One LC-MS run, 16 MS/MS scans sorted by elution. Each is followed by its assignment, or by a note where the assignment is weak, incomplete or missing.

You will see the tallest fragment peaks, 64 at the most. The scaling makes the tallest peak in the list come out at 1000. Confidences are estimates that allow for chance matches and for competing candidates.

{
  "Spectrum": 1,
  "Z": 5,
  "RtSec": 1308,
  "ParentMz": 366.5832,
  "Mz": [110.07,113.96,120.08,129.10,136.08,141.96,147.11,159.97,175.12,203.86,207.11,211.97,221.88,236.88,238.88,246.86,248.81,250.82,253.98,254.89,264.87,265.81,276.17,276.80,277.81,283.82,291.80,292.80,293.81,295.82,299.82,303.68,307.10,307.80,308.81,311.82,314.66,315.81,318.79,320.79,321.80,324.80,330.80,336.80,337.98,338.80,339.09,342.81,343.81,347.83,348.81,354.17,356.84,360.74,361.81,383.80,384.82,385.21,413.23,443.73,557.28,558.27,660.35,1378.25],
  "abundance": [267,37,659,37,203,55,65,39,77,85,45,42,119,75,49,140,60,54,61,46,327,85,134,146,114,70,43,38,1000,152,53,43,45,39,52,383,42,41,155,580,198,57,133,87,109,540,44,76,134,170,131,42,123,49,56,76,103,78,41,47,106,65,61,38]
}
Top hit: FYVRPSGHEGAASGHTR (highly likely, 90%)
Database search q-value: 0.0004 | Organism: Oryctolagus cuniculus
Assignments: 110.07 (Imm-H) | 120.08 (Imm-F) | 136.08 (Imm-Y) | 175.12 (y(1)) | 207.11 (y(3)^2+) | 276.17 (y(2)) | 314.66 (y(6)^2+) | 413.23 (y(3)) | 557.28 (y(5))

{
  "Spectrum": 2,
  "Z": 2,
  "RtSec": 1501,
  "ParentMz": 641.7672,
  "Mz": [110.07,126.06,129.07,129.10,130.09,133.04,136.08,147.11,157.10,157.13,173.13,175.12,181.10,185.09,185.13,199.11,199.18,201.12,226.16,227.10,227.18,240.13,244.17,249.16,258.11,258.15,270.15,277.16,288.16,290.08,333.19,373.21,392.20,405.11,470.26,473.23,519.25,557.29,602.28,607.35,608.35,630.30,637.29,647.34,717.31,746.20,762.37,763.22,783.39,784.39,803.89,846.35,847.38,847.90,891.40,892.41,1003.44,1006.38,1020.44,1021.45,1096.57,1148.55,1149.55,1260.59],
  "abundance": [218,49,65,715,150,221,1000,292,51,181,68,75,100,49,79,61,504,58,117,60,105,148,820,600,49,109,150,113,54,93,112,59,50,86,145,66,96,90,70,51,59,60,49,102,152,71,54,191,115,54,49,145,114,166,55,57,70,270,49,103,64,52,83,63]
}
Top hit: LYC(+57.02)EDENDPK (almost certain, 99%)
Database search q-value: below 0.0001 | Organism: Oryctolagus cuniculus
Assignments: 129.10 (y(1)-18) | 130.09 (y(1)-17) | 133.04 (Imm-C(cam)) | 136.08 (Imm-Y) | 147.11 (y(1)) | 226.16 (y(2)-18) | 244.17 (y(2)) | 249.16 (a(2)) | 277.16 (b(2)) | 405.11 (int. C(+57.02)ED) | 473.23 (y(4)) | 602.28 (y(5)) | 717.31 (y(6)) | 846.35 (y(7)) | 1006.38 (y(8))

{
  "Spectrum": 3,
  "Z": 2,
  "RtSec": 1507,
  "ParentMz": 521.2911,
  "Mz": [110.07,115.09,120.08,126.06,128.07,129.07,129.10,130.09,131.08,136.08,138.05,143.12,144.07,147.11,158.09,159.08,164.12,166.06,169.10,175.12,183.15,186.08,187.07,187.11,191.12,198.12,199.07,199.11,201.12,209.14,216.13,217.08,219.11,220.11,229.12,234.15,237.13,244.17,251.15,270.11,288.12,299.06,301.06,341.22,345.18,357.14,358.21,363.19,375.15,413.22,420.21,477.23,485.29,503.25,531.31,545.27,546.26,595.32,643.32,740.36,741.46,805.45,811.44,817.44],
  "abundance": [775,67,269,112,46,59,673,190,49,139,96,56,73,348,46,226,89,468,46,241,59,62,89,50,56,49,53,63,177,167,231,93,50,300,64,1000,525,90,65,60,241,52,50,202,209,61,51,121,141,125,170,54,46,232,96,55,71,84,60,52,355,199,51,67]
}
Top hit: VHPISTM(+15.99)LK (about even, 45%) / VHPISTM(+15.99)IK (about even, 45%)
The sequence fits with Ile and with Leu.
Assignments, assuming the first: 110.07 (Imm-H) | 129.10 (y(1)-18) | 130.09 (y(1)-17) | 147.11 (y(1)) | 209.14 (a(2)) | 237.13 (b(2)) | 531.31 (y(5)-64) | 546.26 (int. PISTM(+15.99)) | 595.32 (y(5)) | 805.45 (y(7))

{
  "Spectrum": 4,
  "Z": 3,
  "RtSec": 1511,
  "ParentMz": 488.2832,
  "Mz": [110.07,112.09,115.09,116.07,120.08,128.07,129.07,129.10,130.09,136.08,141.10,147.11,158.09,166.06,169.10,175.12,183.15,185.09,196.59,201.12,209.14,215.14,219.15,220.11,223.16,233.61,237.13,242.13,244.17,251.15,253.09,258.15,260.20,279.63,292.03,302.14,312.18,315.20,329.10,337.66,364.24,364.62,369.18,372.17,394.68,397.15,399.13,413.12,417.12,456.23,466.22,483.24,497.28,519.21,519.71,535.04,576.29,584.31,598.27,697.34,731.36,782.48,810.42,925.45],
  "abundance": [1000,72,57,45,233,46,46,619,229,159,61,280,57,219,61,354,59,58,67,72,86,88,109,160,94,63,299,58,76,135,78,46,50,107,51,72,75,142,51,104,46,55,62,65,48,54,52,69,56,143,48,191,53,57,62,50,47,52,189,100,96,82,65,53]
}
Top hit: RPDKSPPASVLPAK (highly likely, 90%)
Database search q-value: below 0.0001 | Organism: Oryctolagus cuniculus
Assignments: 112.09 (Imm-R-17) | 129.10 (y(1)-18) | 130.09 (y(1)-17) | 147.11 (y(1)) | 201.12 (y(2)-17) | 237.13 (b(2)-17) | 315.20 (y(3)) | 369.18 (b(3)) | 497.28 (b(4)) | 584.31 (b(5)) | 782.48 (y(8))
Looks chimeric with: VHLENM(+15.99)GSHDIVDGNHR, 4+, precursor 487.23. Ions: 175.12 (y(1)) | 312.18 (y(2)) | 483.24 (y(4)) | 598.27 (y(5)) | 697.34 (y(6)) | 810.42 (y(7)) | 925.45 (y(8))

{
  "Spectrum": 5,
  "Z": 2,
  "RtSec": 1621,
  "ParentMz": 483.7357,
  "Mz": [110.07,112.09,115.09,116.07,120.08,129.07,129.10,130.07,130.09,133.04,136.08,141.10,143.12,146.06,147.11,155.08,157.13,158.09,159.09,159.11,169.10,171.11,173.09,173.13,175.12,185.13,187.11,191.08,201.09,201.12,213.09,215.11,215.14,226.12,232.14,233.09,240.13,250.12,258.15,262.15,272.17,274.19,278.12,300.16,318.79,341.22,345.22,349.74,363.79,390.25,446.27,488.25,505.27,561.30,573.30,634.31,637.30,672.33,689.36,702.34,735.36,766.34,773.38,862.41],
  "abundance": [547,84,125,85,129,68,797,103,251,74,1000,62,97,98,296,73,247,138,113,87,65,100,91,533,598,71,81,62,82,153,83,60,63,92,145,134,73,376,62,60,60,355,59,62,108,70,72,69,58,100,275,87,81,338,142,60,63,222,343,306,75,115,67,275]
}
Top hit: SLEEM(+15.99)VSR (about even, 60%)
Assignments: 112.09 (Imm-R-17) | 158.09 (y(1)-17) | 173.13 (a(2)) | 175.12 (y(1)) | 201.12 (b(2)) | 262.15 (y(2)) | 573.30 (y(5)-64) | 637.30 (y(5)) | 702.34 (y(6)-64) | 766.34 (y(6))
Looks chimeric with: IKDVAWTEDSKR, 3+, precursor 483.26. Ions: 390.25 (y(3)) | 505.27 (y(4)) | 634.31 (y(5)) | 735.36 (y(6))

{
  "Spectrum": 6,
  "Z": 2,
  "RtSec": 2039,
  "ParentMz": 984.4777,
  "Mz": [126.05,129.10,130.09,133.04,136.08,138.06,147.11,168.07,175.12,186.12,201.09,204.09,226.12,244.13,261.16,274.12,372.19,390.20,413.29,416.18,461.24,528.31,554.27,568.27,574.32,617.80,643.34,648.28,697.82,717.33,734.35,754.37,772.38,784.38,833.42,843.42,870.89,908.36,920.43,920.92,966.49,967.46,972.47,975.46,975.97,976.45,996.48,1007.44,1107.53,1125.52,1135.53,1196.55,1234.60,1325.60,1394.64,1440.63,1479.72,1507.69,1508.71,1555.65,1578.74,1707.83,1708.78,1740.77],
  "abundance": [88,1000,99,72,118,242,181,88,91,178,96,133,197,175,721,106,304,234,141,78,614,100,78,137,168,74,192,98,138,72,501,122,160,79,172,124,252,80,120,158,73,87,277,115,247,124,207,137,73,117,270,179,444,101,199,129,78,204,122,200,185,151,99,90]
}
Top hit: KVGKDDEAEYVC(+57.02)IAENK (almost certain, 99%)
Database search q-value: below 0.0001 | Organism: Oryctolagus cuniculus
Assignments: 129.10 (y(1)-18) | 130.09 (y(1)-17) | 133.04 (Imm-C(cam)) | 136.08 (Imm-Y) | 147.11 (y(1)) | 186.12 (int. GK) | 201.09 (int. EA) | 244.13 (y(2)-17) | 261.16 (y(2)) | 274.12 (int. C(+57.02)I) | 372.19 (y(3)-18) | 390.20 (y(3)) | 413.29 (b(4)) | 416.18 (int. GKDD) | 461.24 (y(4)) | 528.31 (b(5)) | 554.27 (y(9)-18^2+) | 568.27 (b(10)^2+) | 574.32 (y(5)) | 617.80 (b(11)^2+) | 643.34 (b(6)) | 697.82 (b(12)^2+) | 717.33 (y(6)-17) | 734.35 (y(6)) | 754.37 (b(13)^2+) | 772.38 (b(7)) | 833.42 (y(7)) | 843.42 (b(8)) | 870.89 (y(15)^2+) | 920.43 (y(16)^2+) | 920.92 (y(16)^2+ M+1) | 972.47 (b(9)) | 975.46 (precursor-18^2+) | 975.97 (precursor-17^2+) | 996.48 (y(8)) | 1107.53 (y(9)-18) | 1125.52 (y(9)) | 1135.53 (b(10)) | 1196.55 (y(10)) | 1234.60 (b(11)) | 1325.60 (y(11)) | 1394.64 (b(12)) | 1440.63 (y(12)) | 1479.72 (a(13)) | 1507.69 (b(13)) | 1555.65 (y(13)) | 1578.74 (b(14)) | 1740.77 (y(15))

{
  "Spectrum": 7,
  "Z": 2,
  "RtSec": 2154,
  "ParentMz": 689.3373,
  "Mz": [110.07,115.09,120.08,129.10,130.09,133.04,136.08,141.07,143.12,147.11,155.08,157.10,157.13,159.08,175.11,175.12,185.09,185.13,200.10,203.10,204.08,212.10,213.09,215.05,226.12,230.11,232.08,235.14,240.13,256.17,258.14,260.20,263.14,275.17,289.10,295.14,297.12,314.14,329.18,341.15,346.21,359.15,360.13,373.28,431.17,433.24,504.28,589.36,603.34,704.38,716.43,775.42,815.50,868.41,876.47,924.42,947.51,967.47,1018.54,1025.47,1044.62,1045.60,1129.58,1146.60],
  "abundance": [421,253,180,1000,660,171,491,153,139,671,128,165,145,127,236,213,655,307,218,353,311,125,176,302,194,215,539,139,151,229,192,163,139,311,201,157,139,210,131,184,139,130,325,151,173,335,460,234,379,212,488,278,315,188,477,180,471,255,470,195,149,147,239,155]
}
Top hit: AC(+57.02)QAATADSELLK (almost certain, 99%)
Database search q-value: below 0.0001 | Organism: Oryctolagus cuniculus
Assignments: 129.10 (y(1)-18) | 130.09 (y(1)-17) | 133.04 (Imm-C(cam)) | 147.11 (y(1)) | 204.08 (a(2)) | 232.08 (b(2)) | 260.20 (y(2)) | 359.15 (int. ATAD) | 360.13 (b(3)) | 373.28 (y(3)) | 431.17 (b(4)) | 589.36 (y(5)) | 704.38 (y(6)) | 775.42 (y(7)) | 876.47 (y(8)) | 947.51 (y(9)) | 1018.54 (y(10)) | 1129.58 (y(11)-17) | 1146.60 (y(11))

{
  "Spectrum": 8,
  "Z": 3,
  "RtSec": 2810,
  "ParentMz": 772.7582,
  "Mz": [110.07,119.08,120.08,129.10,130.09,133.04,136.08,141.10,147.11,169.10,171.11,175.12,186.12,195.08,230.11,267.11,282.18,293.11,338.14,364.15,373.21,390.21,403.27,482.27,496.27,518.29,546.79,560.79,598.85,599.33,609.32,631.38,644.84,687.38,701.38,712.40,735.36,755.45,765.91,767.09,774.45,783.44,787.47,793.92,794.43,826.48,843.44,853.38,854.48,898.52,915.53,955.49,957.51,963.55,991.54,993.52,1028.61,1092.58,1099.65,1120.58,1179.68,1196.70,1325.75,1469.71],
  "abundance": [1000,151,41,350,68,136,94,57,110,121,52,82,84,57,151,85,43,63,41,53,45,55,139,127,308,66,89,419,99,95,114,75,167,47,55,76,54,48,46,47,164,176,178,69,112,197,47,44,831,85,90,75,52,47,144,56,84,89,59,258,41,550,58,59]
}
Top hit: RLEAELAAHEPAIQGVLDAGKK (almost certain, 99%)
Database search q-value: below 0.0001 | Organism: Oryctolagus cuniculus
Assignments: 110.07 (Imm-H) | 129.10 (y(1)-18) | 130.09 (y(1)-17) | 141.10 (int. PA-28) | 147.11 (y(1)) | 169.10 (int. PA) | 186.12 (int. GK) | 267.11 (int. HE) | 282.18 (int. PAI) | 403.27 (y(4)) | 496.27 (b(9)^2+) | 518.29 (y(5)) | 560.79 (b(10)^2+) | 598.85 (y(12)^2+) | 609.32 (b(11)^2+) | 631.38 (y(6)) | 644.84 (b(12)^2+) | 701.38 (b(13)^2+) | 712.40 (b(6)) | 767.09 (precursor-17^3+) | 783.44 (b(7)) | 787.47 (y(8)) | 793.92 (b(15)^2+) | 794.43 (y(16)-17^2+) | 826.48 (a(8)) | 854.48 (b(8)) | 915.53 (y(9)) | 957.51 (b(18)^2+) | 991.54 (b(9)) | 1028.61 (y(10)) | 1092.58 (a(10)) | 1099.65 (y(11)) | 1120.58 (b(10)) | 1179.68 (y(12)-17) | 1196.70 (y(12)) | 1325.75 (y(13))

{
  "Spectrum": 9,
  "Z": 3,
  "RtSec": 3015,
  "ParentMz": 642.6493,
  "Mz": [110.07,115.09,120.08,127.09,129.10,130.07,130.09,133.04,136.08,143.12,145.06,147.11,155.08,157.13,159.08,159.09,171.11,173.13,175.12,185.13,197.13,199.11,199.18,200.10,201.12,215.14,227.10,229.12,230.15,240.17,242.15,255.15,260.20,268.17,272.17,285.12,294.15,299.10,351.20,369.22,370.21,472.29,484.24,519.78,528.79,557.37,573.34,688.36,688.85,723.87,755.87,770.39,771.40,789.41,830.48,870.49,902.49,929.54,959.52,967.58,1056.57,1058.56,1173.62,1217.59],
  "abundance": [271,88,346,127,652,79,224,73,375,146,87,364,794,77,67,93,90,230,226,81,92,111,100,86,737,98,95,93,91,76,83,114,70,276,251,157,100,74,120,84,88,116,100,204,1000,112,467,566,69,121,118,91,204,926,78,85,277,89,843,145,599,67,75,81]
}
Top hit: SGTGIAAMSVMRPEMIM(+15.99)K (about even, 40%) / SGTGIAAM(+15.99)SVMRPEMIMK (less likely, 5%) / SGTGIAAMSVMRPEM(+15.99)IMK (less likely, 5%) / SGTGIAAMSVM(+15.99)RPEMIMK (less likely, 5%)
Too few site-determining ions to place the modification firmly.
Assignments, assuming the first: 129.10 (y(1)-18) | 130.09 (y(1)-17) | 145.06 (b(2)) | 147.11 (y(1)) | 230.15 (y(2)-64) | 285.12 (b(4)-18) | 294.15 (y(2)) | 723.87 (y(13)-64^2+) | 755.87 (y(13)^2+) | 1173.62 (y(10)-64)
Looks chimeric with: DIPGLTDTTVPR, 2+, precursor 642.84. Ions: 175.12 (y(1)) | 229.12 (b(2)) | 272.17 (y(2)) | 472.29 (y(4)) | 573.34 (y(5)) | 688.36 (y(6)) | 789.41 (y(7)) | 902.49 (y(8)) | 959.52 (y(9)) | 1056.57 (y(10))

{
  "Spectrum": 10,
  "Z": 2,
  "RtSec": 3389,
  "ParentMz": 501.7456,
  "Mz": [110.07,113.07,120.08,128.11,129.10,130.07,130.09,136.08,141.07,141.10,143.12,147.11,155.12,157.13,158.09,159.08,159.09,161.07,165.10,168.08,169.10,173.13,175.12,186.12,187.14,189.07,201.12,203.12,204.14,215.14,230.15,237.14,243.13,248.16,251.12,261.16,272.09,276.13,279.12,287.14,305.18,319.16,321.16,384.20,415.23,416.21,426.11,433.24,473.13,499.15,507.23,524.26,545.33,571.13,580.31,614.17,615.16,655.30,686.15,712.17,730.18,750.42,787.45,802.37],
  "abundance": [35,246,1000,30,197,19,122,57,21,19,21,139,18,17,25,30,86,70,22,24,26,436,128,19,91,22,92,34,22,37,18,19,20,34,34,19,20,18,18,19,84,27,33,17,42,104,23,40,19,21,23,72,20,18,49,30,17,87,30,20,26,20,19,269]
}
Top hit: TVFMWYR (almost certain, 99%)
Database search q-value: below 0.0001 | Organism: Oryctolagus cuniculus
Assignments: 120.08 (Imm-F) | 136.08 (Imm-Y) | 158.09 (y(1)-17) | 159.09 (Imm-W) | 173.13 (a(2)) | 175.12 (y(1)) | 201.12 (b(2)) | 251.12 (int. FM-28) | 279.12 (int. FM) | 321.16 (y(2)-17) | 507.23 (y(3)-17) | 524.26 (y(3)) | 655.30 (y(4)) | 802.37 (y(5))

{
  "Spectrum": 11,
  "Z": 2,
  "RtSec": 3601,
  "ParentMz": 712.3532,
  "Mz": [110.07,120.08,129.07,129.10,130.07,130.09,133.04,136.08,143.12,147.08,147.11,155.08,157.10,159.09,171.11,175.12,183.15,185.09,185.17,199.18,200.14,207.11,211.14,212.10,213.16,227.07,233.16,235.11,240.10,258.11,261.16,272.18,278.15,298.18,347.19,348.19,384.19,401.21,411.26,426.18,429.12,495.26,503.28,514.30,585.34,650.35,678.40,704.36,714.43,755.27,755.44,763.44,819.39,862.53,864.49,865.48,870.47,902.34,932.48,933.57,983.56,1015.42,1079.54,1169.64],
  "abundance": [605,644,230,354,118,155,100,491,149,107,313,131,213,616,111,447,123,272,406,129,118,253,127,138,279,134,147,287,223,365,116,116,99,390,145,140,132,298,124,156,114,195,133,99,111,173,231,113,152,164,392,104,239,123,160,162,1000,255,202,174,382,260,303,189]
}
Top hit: EDDSLTIFGVAEK (highly likely, 90%)
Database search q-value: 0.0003 | Organism: Oryctolagus cuniculus
Assignments: 120.08 (Imm-F) | 129.10 (y(1)-18) | 130.09 (y(1)-17) | 147.11 (y(1)) | 227.07 (b(2)-18) | 347.19 (y(3)) | 429.12 (b(4)-18) | 503.28 (y(5)) | 650.35 (y(6)) | 763.44 (y(7)) | 864.49 (y(8))

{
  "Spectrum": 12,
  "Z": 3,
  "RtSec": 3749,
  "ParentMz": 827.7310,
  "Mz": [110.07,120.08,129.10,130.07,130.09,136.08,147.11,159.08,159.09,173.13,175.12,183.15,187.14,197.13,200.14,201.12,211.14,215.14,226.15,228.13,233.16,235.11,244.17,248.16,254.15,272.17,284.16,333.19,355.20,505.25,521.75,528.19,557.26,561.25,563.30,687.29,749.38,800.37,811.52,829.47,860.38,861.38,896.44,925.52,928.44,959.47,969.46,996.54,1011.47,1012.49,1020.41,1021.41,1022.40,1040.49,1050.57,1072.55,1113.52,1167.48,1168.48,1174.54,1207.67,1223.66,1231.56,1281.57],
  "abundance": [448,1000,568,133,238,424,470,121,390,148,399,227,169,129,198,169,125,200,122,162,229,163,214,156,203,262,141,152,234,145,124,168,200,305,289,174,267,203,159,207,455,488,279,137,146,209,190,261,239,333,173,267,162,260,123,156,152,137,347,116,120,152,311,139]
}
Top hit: GTWQRPGGEAPLGYDFWYQPR (almost certain, 99%)
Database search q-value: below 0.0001 | Organism: Oryctolagus cuniculus
Assignments: 120.08 (Imm-F) | 136.08 (Imm-Y) | 159.08 (b(2)) | 159.09 (Imm-W) | 175.12 (y(1)) | 272.17 (y(2)) | 563.30 (y(4)) | 749.38 (y(5)) | 896.44 (y(6)) | 969.46 (b(9)) | 1011.47 (y(7)) | 1040.49 (b(10)) | 1174.54 (y(8)) | 1231.56 (y(9))
Looks chimeric with: ASLTLFC(+57.02)PEEGDWK, 2+, precursor 826.88. Ions: 147.11 (y(1)) | 333.19 (y(2)) | 505.25 (y(4)) | 860.38 (y(7)) | 1020.41 (y(8)) | 1167.48 (y(9))

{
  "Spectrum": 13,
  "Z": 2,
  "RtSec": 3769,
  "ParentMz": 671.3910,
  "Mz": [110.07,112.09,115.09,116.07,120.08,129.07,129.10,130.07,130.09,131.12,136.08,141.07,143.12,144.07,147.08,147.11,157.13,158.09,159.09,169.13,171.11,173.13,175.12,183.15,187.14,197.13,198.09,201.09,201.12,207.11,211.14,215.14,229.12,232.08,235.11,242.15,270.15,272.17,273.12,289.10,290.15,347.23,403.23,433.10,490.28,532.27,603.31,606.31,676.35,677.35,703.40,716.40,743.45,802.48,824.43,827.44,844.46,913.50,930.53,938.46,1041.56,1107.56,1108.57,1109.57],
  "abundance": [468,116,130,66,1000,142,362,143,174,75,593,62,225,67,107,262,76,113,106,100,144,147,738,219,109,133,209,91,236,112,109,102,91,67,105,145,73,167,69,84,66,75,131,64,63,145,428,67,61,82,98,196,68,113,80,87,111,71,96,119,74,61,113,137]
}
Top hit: GLLQQVQDLSLK (highly likely, 90%)
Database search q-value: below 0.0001 | Organism: Oryctolagus cuniculus
Assignments: 129.10 (y(1)-18) | 130.09 (y(1)-17) | 143.12 (a(2)) | 147.11 (y(1)) | 171.11 (b(2)) | 347.23 (y(3)) | 703.40 (y(6)) | 802.48 (y(7)) | 913.50 (y(8)-17) | 930.53 (y(8)) | 1041.56 (y(9)-17)

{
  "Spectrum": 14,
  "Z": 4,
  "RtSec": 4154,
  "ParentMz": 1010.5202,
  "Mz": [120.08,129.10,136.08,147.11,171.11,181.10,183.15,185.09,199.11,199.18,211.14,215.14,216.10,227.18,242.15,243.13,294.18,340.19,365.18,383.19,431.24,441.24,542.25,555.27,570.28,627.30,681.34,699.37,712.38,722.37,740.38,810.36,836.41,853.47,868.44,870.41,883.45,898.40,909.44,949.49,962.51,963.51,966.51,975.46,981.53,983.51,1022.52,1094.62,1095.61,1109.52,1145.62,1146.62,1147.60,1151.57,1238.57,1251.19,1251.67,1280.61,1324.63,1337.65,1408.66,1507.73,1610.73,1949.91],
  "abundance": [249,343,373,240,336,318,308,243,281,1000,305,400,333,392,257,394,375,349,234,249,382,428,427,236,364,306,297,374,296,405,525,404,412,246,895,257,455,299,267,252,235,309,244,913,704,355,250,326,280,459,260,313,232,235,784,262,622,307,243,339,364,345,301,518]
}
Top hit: IIPTLEEGLQLPSPTATSQLPLESDAVEC(+57.02)LNYQHFK (highly likely, 90%)
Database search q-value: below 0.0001 | Organism: Oryctolagus cuniculus
Assignments: 120.08 (Imm-F) | 129.10 (y(1)-18) | 136.08 (Imm-Y) | 147.11 (y(1)) | 199.18 (a(2)) | 227.18 (b(2)) | 294.18 (y(2)) | 340.19 (int. PLE) | 383.19 (int. PSPT) | 431.24 (y(3)) | 441.24 (int. PTLE) | 542.25 (int. PLESD) | 570.28 (int. PTLEE) | 627.30 (int. PTLEEG) | 722.37 (y(5)) | 836.41 (y(6)) | 853.47 (b(8)) | 949.49 (y(7)) | 975.46 (y(16)^2+) | 1094.62 (b(10)) | 1109.52 (y(8)) | 1238.57 (y(9)) | 1324.63 (y(23)^2+) | 1337.65 (y(10)) | 1408.66 (y(11)) | 1610.73 (y(13)) | 1949.91 (y(16))
Looks chimeric with: VAGTGEGGLEELVEEFNSGK, 2+, precursor 1011.49. Ions: 171.11 (b(2)) | 810.36 (y(7)) | 909.44 (y(8)) | 1022.52 (y(9)) | 1280.61 (y(11)) | 1507.73 (y(14))

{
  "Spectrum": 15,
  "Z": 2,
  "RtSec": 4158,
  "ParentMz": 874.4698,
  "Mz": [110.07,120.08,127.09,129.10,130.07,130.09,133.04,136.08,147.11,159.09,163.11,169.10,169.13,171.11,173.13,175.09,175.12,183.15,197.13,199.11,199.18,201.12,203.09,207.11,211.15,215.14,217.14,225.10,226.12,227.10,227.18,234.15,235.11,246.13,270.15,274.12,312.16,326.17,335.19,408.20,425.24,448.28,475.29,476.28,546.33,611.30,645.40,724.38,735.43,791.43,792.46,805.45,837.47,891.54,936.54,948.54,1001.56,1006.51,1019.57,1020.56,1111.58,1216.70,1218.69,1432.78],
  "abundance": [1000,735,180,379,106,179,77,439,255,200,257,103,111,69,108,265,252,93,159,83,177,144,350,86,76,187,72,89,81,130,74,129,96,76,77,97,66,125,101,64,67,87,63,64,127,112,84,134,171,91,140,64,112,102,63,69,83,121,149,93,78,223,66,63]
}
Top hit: AMITDPEVVFVANLTK (almost certain, 99%)
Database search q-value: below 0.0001 | Organism: Oryctolagus cuniculus
Assignments: 120.08 (Imm-F) | 129.10 (y(1)-18) | 130.09 (y(1)-17) | 147.11 (y(1)) | 175.09 (a(2)) | 203.09 (b(2)) | 326.17 (int. PEV) | 425.24 (int. PEVV) | 475.29 (y(4)) | 546.33 (y(5)) | 611.30 (b(6)-18) | 645.40 (y(6)) | 792.46 (y(7)) | 891.54 (y(8)) | 1216.70 (y(11)) | 1432.78 (y(13))

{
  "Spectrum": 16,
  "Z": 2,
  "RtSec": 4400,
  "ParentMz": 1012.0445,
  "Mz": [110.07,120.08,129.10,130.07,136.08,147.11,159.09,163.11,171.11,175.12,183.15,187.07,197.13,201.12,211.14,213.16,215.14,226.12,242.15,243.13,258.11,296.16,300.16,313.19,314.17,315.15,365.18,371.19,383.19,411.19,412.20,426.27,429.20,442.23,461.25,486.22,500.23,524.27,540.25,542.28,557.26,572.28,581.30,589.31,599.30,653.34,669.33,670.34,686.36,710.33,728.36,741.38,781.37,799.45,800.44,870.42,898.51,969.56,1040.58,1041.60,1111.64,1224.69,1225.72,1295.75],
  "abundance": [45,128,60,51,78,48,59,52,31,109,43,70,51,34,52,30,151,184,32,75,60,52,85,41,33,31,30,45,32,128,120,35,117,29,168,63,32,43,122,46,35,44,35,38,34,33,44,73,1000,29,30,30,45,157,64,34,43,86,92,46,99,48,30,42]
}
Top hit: EIADLGEALAAAVIPQWQK (almost certain, 99%)
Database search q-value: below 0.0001 | Organism: Oryctolagus cuniculus
Assignments: 129.10 (y(1)-18) | 147.11 (y(1)) | 159.09 (Imm-W) | 171.11 (int. LG) | 183.15 (int. IP-28) | 187.07 (int. AD) | 211.14 (int. IP) | 213.16 (int. VI) | 215.14 (a(2)) | 226.12 (int. PQ) | 242.15 (int. AAV) | 243.13 (b(2)) | 258.11 (int. GEA) | 296.16 (b(3)-18) | 300.16 (int. IAD) | 313.19 (int. AAAV) | 314.17 (b(3)) | 315.15 (int. QW) | 371.19 (int. LGEA) | 411.19 (b(4)-18) | 412.20 (int. PQW) | 429.20 (b(4)) | 461.25 (y(3)) | 524.27 (b(5)-18) | 540.25 (int. PQWQ) | 542.28 (b(5)) | 572.28 (y(4)-17) | 581.30 (b(6)-18) | 589.31 (y(4)) | 599.30 (b(6)) | 669.33 (y(5)-17) | 686.36 (y(5)) | 710.33 (b(7)-18) | 728.36 (b(7)) | 781.37 (b(8)-18) | 799.45 (y(6)) | 898.51 (y(7)) | 969.56 (y(8)) | 1040.58 (y(9)) | 1111.64 (y(10)) | 1224.69 (y(11)) | 1295.75 (y(12))

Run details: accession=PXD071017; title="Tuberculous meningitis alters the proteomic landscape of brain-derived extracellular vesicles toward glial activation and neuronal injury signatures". The sample analysed here came from Oryctolagus cuniculus. Conditions of this sample: material: brain-derived extracellular vesicles. The digest was prepared with trypsin. Mass spectrometer used: Orbitrap Exploris 240.